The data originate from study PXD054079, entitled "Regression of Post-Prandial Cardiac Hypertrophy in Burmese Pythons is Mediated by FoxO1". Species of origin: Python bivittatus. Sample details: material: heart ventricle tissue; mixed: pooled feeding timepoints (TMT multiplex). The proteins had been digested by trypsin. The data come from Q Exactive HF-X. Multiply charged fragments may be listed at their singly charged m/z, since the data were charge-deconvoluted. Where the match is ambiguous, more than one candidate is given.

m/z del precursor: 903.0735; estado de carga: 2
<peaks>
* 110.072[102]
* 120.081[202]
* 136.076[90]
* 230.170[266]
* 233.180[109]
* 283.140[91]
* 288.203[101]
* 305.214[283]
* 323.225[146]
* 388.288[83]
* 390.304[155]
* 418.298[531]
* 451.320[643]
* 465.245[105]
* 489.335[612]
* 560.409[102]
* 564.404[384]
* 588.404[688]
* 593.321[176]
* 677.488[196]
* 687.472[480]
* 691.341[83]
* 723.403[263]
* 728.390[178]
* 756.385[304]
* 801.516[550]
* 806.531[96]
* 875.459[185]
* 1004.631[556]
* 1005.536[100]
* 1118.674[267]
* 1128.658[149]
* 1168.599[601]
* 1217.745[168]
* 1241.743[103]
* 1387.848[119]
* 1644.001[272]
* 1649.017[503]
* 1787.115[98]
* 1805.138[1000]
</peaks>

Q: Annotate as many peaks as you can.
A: [(305.214, "tag ion"), (390.304, "a1+"), (418.298, "b1+"), (451.320, "y1+"), (489.335, "b2+"), (560.409, "a3+"), (564.404, "y2+"), (588.404, "b3+"), (677.488, "y3+"), (687.472, "b4+"), (801.516, "b5+"), (806.531, "y4+"), (1004.631, "y6+"), (1118.674, "y7+"), (1128.658, "b8+"), (1217.745, "y8+"), (1241.743, "b9+"), (1387.848, "y10+"), (1805.138, "precursor+")]

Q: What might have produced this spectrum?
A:
- [TMTpro]-LAVVNPTEILK[TMTpro] (secure)